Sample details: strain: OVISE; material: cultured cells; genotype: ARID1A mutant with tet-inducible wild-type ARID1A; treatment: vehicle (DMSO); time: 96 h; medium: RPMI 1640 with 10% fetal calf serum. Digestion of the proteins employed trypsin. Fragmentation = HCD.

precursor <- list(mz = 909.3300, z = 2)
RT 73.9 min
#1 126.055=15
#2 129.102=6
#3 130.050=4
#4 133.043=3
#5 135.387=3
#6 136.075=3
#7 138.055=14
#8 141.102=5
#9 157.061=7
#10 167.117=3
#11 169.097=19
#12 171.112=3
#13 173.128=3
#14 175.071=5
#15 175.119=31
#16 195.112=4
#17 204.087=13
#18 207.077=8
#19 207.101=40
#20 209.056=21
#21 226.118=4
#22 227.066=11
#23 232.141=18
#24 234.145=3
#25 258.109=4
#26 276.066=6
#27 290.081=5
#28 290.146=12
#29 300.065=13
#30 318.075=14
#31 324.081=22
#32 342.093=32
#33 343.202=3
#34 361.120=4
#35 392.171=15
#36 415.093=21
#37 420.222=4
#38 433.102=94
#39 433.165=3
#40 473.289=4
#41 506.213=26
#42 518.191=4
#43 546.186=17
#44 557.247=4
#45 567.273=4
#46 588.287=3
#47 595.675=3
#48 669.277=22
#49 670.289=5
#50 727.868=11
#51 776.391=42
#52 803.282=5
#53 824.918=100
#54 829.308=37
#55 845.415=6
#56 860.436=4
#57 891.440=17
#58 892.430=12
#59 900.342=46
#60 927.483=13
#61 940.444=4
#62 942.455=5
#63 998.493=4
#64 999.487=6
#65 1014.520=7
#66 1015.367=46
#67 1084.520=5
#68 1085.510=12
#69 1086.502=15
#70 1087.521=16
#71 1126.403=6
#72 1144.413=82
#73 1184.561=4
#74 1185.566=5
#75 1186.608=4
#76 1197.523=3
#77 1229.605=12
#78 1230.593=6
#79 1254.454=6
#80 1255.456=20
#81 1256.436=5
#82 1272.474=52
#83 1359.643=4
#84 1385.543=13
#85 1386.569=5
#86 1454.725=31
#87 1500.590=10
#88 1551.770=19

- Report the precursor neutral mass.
  With 1.00728 as the proton mass, (m/z − 1.00728) × 2 = 1816.645 Da.

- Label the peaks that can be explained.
  130.050 = a1; 133.043 = imm. C(cam); 136.075 = imm. Y; 175.119 = y1; 232.141 = y2; 258.109 = internal-QE; 276.066 = internal-C[Carbamidomethyl]D; 290.081 = a2; 300.065 = b2-H2O; 318.075 = b2; 392.171 = y3; 415.093 = b3-H2O; 433.102 = b3; 506.213 = y4; 518.191 = a4; 546.186 = b4; 669.277 = y5; 803.282 = b6; 829.308 = y6; 900.342 = y7; 1015.367 = y8; 1126.403 = y9-H2O; 1144.413 = y9; 1254.454 = y10-H2O; 1255.456 = y10-NH3; 1272.474 = y10; 1500.590 = y12

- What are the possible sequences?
  - [Acetyl]-DC[Carbamidomethyl]DLQEDAC[Carbamidomethyl]YNC[Carbamidomethyl]GR | almost certain, 99%

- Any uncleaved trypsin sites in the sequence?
  There are none.

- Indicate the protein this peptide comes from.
  CCHC-type zinc finger nucleic acid binding protein (CNBP, P62633), residues 66 to 79.

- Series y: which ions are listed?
  y1, y2, y3, y4, y5, y6, y7, y8, y9, y10 and y12.